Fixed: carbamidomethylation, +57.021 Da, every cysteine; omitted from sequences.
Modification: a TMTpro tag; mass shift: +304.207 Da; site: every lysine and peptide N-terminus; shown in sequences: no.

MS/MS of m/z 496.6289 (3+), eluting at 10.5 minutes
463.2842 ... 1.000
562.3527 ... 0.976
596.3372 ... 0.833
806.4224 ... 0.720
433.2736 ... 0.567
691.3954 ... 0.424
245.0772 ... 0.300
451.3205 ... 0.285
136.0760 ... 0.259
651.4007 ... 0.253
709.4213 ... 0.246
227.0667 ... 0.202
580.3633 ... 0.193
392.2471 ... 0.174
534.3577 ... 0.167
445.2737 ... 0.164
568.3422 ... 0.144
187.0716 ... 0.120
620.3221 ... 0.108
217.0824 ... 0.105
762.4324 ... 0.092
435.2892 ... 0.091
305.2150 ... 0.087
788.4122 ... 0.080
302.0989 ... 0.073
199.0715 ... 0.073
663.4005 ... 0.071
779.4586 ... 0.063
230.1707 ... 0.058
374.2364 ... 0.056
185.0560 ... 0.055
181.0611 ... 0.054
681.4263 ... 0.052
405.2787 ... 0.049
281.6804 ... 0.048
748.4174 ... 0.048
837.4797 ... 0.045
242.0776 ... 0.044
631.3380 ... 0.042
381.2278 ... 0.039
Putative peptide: QYLQAEK
Confidence: 0.98
Molecular formula: C55[13C]14H112N12[15N]4O19
Calculated mass: 1486.8641 Da
Bonds covered: 6 of 6
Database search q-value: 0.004
Observed mass: 1486.865 Da
Cleavage: one end was not made by the enzyme
Order taken from the database: none
Peak identities:
463.2842 ... 1.000 "?"
562.3527 ... 0.976 "y_2-H2O"
596.3372 ... 0.833 "b_2"
806.4224 ... 0.720 "?"
433.2736 ... 0.567 "b_1"
691.3954 ... 0.424 "?"
245.0772 ... 0.300 "?"
451.3205 ... 0.285 "y_1"
136.0760 ... 0.259 "Imm-Y"
651.4007 ... 0.253 "y_3"
709.4213 ... 0.246 "b_3"
227.0667 ... 0.202 "?"
580.3633 ... 0.193 "y_2"
392.2471 ... 0.174 "?"
534.3577 ... 0.167 "?"
445.2737 ... 0.164 "?"
568.3422 ... 0.144 "a_2"
187.0716 ... 0.120 "?"
620.3221 ... 0.108 "?"
217.0824 ... 0.105 "?"
762.4324 ... 0.092 "y_4-NH3"
435.2892 ... 0.091 "?"
305.2150 ... 0.087 "cleaved tag"
788.4122 ... 0.080 "?"
302.0989 ... 0.073 "?"
199.0715 ... 0.073 "?"
663.4005 ... 0.071 "?"
779.4586 ... 0.063 "y_4"
230.1707 ... 0.058 "?"
374.2364 ... 0.056 "?"
185.0560 ... 0.055 "?"
181.0611 ... 0.054 "?"
681.4263 ... 0.052 "a_3"
405.2787 ... 0.049 "a_1"
281.6804 ... 0.048 "y_2-H2O^2"
748.4174 ... 0.048 "?"
837.4797 ... 0.045 "b_4"
242.0776 ... 0.044 "?"
631.3380 ... 0.042 "?"
381.2278 ... 0.039 "y_4-H2O^2"

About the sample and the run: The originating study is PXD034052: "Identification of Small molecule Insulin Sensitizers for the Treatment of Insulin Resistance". The sample under study is from Mus musculus. Recorded for this sample: multiplex: pooled TMTpro-16plex channels of mixed experimental conditions. The digestion used trypsin. Instrument = Orbitrap Eclipse; fragmentation = HCD.